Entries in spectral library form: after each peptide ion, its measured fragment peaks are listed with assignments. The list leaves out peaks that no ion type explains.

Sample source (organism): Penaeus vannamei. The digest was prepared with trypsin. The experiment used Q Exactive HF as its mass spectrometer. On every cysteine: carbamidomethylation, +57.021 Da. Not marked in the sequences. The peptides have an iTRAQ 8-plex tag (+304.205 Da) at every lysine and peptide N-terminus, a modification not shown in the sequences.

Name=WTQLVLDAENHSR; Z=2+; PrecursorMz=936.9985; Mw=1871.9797
n|m/e|INTENSITY|Ion
1|110.071|633|imm. H
2|158.093|123|y1-NH3
3|159.091|424|imm. W
4|175.119|999|y1
5|463.297|204|a1
6|491.291|340|b1
7|513.251|243|y4
8|592.341|119|b2
9|713.330|681|y6
10|720.390|199|b3
11|828.350|160|y7
12|833.484|153|b4
13|928.489|205|parent-NH3 2+
14|932.538|237|b5
15|941.449|126|y8
16|1040.520|199|y9
17|1135.577|118|y10-H2O
18|1382.699|291|y12
Est. probability: 99%

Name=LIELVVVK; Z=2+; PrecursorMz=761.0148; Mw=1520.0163
n|m/e|INTENSITY|Ion
1|102.055|83|imm. E
2|356.218|41|IEL internal
3|390.299|154|a1
4|418.293|999|b1
5|441.271|41|ELVV internal
6|451.314|752|y1
7|503.382|56|a2
8|531.376|305|b2
9|550.383|263|y2
10|649.454|210|y3
11|660.421|389|b3
12|748.523|89|y4
13|773.505|371|b4
14|861.604|67|y5
15|872.573|332|b5
16|971.643|228|b6
17|990.650|105|y6
18|1070.712|86|b7
19|1103.729|160|y7
Est. probability: 99%

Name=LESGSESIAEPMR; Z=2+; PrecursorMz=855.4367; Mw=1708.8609
n|m/e|INTENSITY|Ion
1|158.093|71|y1-NH3
2|175.119|576|y1
3|289.132|71|y2-NH3
4|386.186|412|y3-NH3
5|390.298|169|a1
6|403.211|999|y3
7|418.294|798|b1
8|519.343|90|a2
9|532.256|80|y4
10|547.335|420|b2
11|603.290|138|y5
12|634.366|116|b3
13|803.409|222|y7
14|846.428|150|parent-H2O 2+
15|907.471|97|b6
16|932.454|76|y8
17|976.488|74|b7-H2O
18|994.494|148|b7
19|1076.495|174|y10
20|1163.533|435|y11
21|1178.616|106|b9
22|1274.579|73|y12-H2O
23|1275.569|87|y12-NH3
24|1292.580|511|y12
25|1307.659|155|b10
Est. probability: 99%